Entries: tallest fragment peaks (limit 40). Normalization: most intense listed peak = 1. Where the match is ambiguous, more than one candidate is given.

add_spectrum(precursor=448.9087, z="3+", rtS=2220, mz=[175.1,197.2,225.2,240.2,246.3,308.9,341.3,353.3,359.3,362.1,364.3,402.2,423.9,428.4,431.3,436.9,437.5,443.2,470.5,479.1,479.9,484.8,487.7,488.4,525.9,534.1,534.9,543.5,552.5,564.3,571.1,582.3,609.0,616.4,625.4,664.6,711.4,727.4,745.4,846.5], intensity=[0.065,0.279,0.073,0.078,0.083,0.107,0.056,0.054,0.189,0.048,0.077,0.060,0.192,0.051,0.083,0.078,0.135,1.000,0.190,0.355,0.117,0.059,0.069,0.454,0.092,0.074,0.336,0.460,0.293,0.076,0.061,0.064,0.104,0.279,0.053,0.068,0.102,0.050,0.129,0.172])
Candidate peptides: {"QLEQTEKELAR": 0.99}
Modifications: none
Formula: C56H97N17O21
Calculated mass: 1343.7045 Da
Error: -0.2 ppm
Intensity explained: 65%
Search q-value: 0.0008
Protein's organism: Pogona vitticeps
Residues whose order the peaks leave open: none
Assigned peaks: 443.2 prec-H2O(3+); 543.5 y9-H2O(2+); 488.4 y4; 552.5 y9(2+); 616.4 y5; 423.9 y7(2+); 359.3 y3; 846.5 y7; 745.4 y6; 308.9 y5(2+); 609.0 y10(2+); 711.4 b6-H2O; 246.3 y2; 364.3 y6-H2O(2+); 225.2 b2-NH3; 487.7 y8(2+); 175.1 y1; 582.3 b5-H2O; 484.8 b8-H2O(2+); 341.3 y3-H2O; 353.3 b3-H2O; 727.4 y6-H2O

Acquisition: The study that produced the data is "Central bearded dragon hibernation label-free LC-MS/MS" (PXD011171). The sample material stems from Pogona vitticeps. Protein digestion was performed with trypsin. The mass spectrometer used for acquisition was Orbitrap Fusion Lumos. Fragment masses are of low resolution, good to about 0.5 m/z.